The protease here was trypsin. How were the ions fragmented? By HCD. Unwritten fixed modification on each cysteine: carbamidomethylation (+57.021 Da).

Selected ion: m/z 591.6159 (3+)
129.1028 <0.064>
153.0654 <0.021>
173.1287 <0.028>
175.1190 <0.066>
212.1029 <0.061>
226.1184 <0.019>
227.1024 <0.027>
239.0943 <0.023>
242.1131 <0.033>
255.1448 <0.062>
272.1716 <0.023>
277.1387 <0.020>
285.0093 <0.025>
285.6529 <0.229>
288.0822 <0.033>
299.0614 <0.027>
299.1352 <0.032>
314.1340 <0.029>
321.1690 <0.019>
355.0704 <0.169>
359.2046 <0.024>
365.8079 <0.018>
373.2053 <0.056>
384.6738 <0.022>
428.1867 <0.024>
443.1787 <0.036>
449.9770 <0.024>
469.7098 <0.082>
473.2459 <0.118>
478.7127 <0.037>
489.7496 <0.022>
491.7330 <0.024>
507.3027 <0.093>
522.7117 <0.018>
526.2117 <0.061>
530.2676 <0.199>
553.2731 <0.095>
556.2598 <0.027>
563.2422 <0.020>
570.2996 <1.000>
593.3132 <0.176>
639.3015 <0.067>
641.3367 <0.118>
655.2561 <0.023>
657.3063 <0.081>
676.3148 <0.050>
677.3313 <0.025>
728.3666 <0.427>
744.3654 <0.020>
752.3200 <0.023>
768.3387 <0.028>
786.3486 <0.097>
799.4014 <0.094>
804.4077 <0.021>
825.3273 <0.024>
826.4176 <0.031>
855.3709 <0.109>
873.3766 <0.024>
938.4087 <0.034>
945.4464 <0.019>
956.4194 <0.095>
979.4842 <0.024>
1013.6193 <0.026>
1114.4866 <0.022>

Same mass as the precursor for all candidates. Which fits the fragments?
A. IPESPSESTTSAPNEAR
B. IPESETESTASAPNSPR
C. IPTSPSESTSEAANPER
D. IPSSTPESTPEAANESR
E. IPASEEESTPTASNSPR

B; IPESETESTASAPNSPR. Matching b and y ions: 2 for A, 14 for B, 1 for C, 1 for D and 4 for E.

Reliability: 99%
Peak labels: y1 (175.1190) | int PN (212.1029) | int PE (227.1024) | y2-NH3 (255.1448) | y2 (272.1716) | y5-NH3²⁺ (277.1387) | y5²⁺ (285.6529) | int PNS (299.1352) | int PES (314.1340) | y6²⁺ (321.1690) | y3 (359.2046) | int PESE (443.1787) | y4 (473.2459) | y5-NH3 (553.2731) | b5 (556.2598) | y5 (570.2996) | b6-H2O (639.3015) | y6 (641.3367) | b6 (657.3063) | y7 (728.3666) | b7-H2O (768.3387) | b7 (786.3486) | y8 (799.4014) | b8-H2O (855.3709) | b8 (873.3766) | b9-H2O (956.4194) | b11-H2O (1114.4866)